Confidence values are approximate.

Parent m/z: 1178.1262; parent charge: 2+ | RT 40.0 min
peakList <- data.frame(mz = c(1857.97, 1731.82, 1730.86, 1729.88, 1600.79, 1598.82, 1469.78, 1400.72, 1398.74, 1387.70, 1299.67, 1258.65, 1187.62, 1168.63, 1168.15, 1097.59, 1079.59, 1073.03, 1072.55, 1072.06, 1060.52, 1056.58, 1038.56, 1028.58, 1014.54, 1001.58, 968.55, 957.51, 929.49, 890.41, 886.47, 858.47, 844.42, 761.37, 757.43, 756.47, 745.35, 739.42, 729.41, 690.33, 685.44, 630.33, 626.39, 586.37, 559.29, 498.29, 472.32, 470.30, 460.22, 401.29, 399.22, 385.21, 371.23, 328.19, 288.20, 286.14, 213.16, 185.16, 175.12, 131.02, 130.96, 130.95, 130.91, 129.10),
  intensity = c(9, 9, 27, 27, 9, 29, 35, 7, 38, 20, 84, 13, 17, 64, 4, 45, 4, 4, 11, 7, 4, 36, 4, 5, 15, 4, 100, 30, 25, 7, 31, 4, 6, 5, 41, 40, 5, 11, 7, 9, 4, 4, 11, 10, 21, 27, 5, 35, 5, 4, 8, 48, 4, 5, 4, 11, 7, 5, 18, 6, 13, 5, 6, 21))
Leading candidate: VLDGIKMEAVMAEPDAVNALIR
Confidence: very strong, 99%
Runners-up: none found
Modifications: none; Formula: C102H175N27O32S2; Theoretical neutral mass: 2354.2338 Da; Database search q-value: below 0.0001; From protein: GreA/GreB family elongation factor (Amuc_0531, B2UNZ9)
Annotation: y9 968.55, y12 1299.67, y11 1168.63, b4 385.21, y10 1097.59, b7 757.43, y7 756.47, y13 1398.74, b10 1056.58, y14 1469.78, a5 470.30, b8 886.47, b9 957.51, y15 1598.82, b5 498.29, y17²⁺ 929.49, b13 1387.70, y1 175.12, b11 1187.62, y19²⁺ 1014.54, b12 1258.65, b7-H2O 739.42, y20²⁺+i 1072.55, b6 626.39, int. LDG 286.14, y5 586.37, y17 1857.97, int. LDGI 399.22, b2 213.16, y20²⁺ 1072.06, int. KMEA 460.22, b3 328.19, a2 185.16, y4 472.32, a10 1028.58, y6 685.44, b10-H2O 1038.56, y2 288.20, y3 401.29, y10-H2O 1079.59, a8 858.47

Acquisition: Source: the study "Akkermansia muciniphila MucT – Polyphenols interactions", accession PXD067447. The specimen is from Akkermansia muciniphila ATCC BAA-835. The sample: strain: MucT (ATCC BAA-835); material: cells; medium: basal medium; treatment: vehicle control; time: 21 h. Protein cleavage by trypsin. How were the spectra acquired? On Orbitrap Exploris 480, using HCD.